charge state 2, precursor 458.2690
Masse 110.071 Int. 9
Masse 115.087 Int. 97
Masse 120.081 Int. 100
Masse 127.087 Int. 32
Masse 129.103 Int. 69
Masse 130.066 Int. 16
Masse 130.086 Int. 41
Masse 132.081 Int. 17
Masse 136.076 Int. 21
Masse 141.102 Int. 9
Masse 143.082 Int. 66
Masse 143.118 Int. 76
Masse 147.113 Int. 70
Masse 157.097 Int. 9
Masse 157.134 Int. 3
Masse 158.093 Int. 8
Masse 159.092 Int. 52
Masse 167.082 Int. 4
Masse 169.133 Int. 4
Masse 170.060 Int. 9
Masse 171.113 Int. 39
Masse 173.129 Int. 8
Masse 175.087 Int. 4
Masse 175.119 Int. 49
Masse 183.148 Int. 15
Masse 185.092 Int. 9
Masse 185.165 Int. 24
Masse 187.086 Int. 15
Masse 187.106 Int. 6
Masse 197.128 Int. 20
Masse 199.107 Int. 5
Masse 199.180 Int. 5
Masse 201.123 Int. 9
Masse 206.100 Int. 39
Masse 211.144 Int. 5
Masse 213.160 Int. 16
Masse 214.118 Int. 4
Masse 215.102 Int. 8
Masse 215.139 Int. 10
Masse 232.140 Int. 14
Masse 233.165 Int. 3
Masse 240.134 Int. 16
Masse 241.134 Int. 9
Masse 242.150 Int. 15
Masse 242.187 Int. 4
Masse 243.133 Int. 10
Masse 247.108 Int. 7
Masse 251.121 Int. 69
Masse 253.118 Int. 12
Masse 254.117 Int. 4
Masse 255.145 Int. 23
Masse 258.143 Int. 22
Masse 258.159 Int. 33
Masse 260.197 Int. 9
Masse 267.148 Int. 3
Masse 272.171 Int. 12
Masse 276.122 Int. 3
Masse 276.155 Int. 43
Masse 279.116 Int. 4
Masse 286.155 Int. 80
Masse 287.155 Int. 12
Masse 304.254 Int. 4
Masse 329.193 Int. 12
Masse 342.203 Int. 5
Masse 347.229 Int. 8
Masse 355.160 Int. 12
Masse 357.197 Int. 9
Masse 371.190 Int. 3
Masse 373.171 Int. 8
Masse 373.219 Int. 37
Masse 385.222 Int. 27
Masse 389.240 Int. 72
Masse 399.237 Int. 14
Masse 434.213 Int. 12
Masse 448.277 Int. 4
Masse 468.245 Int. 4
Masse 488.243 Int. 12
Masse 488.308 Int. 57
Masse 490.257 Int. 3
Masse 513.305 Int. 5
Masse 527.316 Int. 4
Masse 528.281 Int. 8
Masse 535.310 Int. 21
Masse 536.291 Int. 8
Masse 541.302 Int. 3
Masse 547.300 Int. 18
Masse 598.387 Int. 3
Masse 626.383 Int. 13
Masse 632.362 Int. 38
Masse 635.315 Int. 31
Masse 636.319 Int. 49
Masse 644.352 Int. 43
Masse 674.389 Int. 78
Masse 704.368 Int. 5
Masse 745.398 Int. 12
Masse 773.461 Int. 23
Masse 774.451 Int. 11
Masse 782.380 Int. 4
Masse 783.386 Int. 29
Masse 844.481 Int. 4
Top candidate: AAVWVLEK
Assignment confidence: 0.99
PTMs: none
Chemical formula: C44H70N10O11
Mass error: +1.0 ppm
Matched intensity: 36%
Cleavages seen: 6 of 7
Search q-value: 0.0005
Residues whose order the peaks leave open: none
Matched peaks: a2 (115.087) | y1-H2O (129.103) | y1-NH3 (130.086) | b2 (143.082) | y1 (147.113) | Imm-W (159.092) | b3 (242.150) | y2-H2O (258.143) | y2 (276.155) | VLE internal (342.203) | VWV internal (385.222) | y3 (389.240) | WVL internal (399.237) | y4 (488.308) | WVLE internal (528.281) | y5 (674.389) | y6 (773.461)
Probably mixed in: MFFDTPR (2+, m/z 457.22): y1 (175.119) | y2 (272.171) | b2 (279.116) | y3 (373.219) | y4 (488.243) | y5 (635.315) | y6 (782.380)

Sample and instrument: Digestion of the proteins employed trypsin. The instrument in this experiment was Q Exactive.